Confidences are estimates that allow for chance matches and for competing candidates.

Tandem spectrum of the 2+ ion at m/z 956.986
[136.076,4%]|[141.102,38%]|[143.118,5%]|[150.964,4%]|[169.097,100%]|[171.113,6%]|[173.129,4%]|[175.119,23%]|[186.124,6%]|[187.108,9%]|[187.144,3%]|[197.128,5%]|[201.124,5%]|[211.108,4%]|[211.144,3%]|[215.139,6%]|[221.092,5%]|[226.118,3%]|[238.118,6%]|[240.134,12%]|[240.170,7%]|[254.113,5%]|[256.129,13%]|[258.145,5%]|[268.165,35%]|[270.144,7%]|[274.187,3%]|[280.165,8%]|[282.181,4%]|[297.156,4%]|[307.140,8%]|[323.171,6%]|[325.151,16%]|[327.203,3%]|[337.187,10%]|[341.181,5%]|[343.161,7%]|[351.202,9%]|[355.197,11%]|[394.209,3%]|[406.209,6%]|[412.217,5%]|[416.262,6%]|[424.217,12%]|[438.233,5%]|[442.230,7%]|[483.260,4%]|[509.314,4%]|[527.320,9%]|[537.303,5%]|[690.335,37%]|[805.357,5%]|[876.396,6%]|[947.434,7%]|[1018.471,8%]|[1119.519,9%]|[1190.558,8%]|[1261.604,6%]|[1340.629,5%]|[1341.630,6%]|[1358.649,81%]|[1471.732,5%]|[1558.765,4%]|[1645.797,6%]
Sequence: PAVSSLPAATAAADC[Carbamidomethyl]NAAVR
Conf.: very high, 99%
Modifications: carbamidomethylation on C15; Calculated monoisotopic mass: 1911.9473 Da; Share of listed intensity explained: 76%; Bonds covered: 16 of 19; Observed mass: 1911.957 Da; Order not shown by the fragments: P1-A2, C15-N16
Fragment annotation: 141.102 a2; 143.118 internal-AV-CO; 169.097 b2; 171.113 internal-AV; 173.129 internal-SL-CO; 175.119 y1; 187.108 internal-VS; 201.124 internal-SL; 211.144 internal-LP; 240.134 internal-PAA; 240.170 a3; 258.145 internal-AVS; 268.165 b3; 274.187 y2; 282.181 internal-LPA; 327.203 a4; 337.187 b4-H2O; 341.181 internal-PAAT; 355.197 b4; 412.217 internal-PAATA; 416.262 y4; 424.217 b5-H2O; 442.230 b5; 537.303 b6-H2O; 690.335 y6; 805.357 y7; 876.396 y8; 947.434 y9; 1018.471 y10; 1119.519 y11; 1190.558 y12; 1261.604 y13; 1340.629 y14-H2O; 1341.630 y14-NH3; 1358.649 y14; 1471.732 y15; 1558.765 y16; 1645.797 y17

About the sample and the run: The sample under study is from Chlamydomonas reinhardtii. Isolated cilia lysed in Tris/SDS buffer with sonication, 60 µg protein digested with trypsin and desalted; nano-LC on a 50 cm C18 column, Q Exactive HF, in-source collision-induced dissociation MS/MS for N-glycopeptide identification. Experimental condition: strain: M32; genotype: wild type; material: isolated cilia. The sample was digested using trypsin. Mass spectrometer Q Exactive HF, fragmentation HCD.